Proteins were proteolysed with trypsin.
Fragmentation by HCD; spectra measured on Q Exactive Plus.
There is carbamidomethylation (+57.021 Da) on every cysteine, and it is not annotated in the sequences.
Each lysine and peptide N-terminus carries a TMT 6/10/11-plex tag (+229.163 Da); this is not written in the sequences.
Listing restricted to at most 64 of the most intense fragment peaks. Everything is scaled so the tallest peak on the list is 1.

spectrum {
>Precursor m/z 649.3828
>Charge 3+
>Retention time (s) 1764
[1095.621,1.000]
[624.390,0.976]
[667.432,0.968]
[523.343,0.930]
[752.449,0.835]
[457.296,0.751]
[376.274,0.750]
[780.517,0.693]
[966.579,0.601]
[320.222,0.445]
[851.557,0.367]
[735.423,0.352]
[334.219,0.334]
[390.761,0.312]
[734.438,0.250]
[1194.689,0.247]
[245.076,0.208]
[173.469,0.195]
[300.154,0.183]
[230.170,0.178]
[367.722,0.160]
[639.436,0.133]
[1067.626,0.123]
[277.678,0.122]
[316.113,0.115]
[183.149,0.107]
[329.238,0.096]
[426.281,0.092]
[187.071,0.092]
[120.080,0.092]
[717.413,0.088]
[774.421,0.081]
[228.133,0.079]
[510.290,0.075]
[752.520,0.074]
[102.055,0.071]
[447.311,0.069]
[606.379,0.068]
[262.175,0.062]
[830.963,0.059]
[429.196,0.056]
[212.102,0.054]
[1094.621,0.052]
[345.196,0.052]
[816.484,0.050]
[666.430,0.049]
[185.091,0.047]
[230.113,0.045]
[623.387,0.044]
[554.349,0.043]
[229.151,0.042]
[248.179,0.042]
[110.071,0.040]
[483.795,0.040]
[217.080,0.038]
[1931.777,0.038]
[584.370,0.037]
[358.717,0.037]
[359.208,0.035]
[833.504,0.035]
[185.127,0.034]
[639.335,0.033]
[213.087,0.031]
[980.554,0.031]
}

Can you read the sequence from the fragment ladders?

Converting the precursor at m/z 649.3828 (3+) to neutral mass gives 1945.127 Da.

Take water plus a proton (19.018) as the start and read the y series from the C-terminus:
y1 376.274: +357.256 = K(+229.16)
y2 523.343: +147.069 = F
y3 624.390: +101.047 = T
y4 752.449: +128.059 = Q
y6 980.554: +228.105 = tentatively D + L/I, or E + V, or M + P, or N + N, order unknown
Last y ion to MH+: 965.58 = residues left unassigned

b ions, from the N-terminus, starting at a proton (1.007):
b1 329.238: +328.231 = V with the terminal +229.16
b2 457.296: +128.058 = Q
b3 554.349: +97.053 = P
b4 667.432: +113.083 = L/I
b5 780.517: +113.085 = L/I
b6 851.557: +71.040 = A
b7 966.579: +115.022 = D
b8 1095.621: +129.042 = E
b9 1194.689: +99.068 = V

Peptide matched to the spectrum: VQPILADEVQTFK, computed mass 1945.129 Da. The steps do not tell L from I, so the letters chosen there are not shown by the ladders.

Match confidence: 0.99
Explained peaks: {"immonium E": 102.055, "immonium F": 120.080, "int LA": 185.127, "int AD": 187.071, "int QT-H2O": 212.102, "int DE-CO": 217.080, "int VQ": 228.133, "int QT": 230.113, "cleaved tag": 230.170, "int DE": 245.076, "y2++": 262.175, "int LAD": 300.154, "int ADE": 316.113, "b1": 329.238, "y4-H2O++": 367.722, "y1": 376.274, "int LADE": 429.196, "b2": 457.296, "int PILAD": 510.290, "y2": 523.343, "b3": 554.349, "y3-H2O": 606.379, "y3": 624.390, "int PILADE": 639.335, "a4": 639.436, "b4": 667.432, "y4-H2O": 734.438, "y4-NH3": 735.423, "y4": 752.449, "a5": 752.520, "b5": 780.517, "y5-H2O": 833.504, "b6": 851.557, "b7": 966.579, "y6": 980.554, "a8": 1067.626, "b8": 1095.621, "b9": 1194.689}